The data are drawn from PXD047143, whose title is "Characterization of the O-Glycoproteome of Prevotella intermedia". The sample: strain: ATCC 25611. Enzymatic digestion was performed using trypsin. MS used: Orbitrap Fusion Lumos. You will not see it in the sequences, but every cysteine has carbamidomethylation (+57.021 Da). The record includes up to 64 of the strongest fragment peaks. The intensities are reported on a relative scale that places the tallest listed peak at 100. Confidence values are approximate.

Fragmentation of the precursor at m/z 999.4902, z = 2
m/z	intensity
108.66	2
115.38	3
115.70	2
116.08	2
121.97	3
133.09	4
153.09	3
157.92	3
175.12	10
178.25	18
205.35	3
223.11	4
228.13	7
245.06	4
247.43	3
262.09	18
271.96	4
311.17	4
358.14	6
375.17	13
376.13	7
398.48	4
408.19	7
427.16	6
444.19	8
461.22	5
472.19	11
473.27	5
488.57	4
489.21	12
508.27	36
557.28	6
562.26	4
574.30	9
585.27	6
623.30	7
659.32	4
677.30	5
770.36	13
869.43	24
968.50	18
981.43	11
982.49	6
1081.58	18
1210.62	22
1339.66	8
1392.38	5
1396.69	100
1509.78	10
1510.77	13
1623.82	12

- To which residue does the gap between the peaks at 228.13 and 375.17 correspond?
  Subtraction gives 147.04, which matches the residue mass of methionine (M) with oxidation (147.04).

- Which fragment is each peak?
    175.12 y1 +R
  508.27 y3 +WF
  623.30 y4 +D
  770.36 y5 +F
  869.43 y6 +V
  968.50 y7 +V
  1081.58 y8 +I
  1210.62 y9 +E
  1339.66 y10 +E
  1396.69 y11 +G
  1509.78 y12 +I
  1623.82 y13 +N
  228.13 b2 +LN
  375.17 b3 +M(ox)
  489.21 b4 +N
  659.32 b6 +IG
  311.17 b3-CH4SO
  358.14 b3-NH3
  472.19 b4-NH3
  585.27 b5-NH3
  461.22 a4
  262.09 int. NM(ox)
  376.13 int. NM(ox)N
  1510.77 y12 iso1

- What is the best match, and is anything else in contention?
  LNM(ox)NIGEEIVVFDWFR
Confidence: near certain

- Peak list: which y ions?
  y1, y3, y4, y5, y6, y7, y8, y9, y10, y11, y12 and y13.

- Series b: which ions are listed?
  b2, b3, b4 and b6.

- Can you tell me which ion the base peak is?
  The peak at m/z 1396.69 is assigned to y11, which represents the last 11 residues (GEEIVVFDWFR), charge 1+.

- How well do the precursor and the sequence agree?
  The error is -2.9 ppm, given a calculated m/z of 999.4931.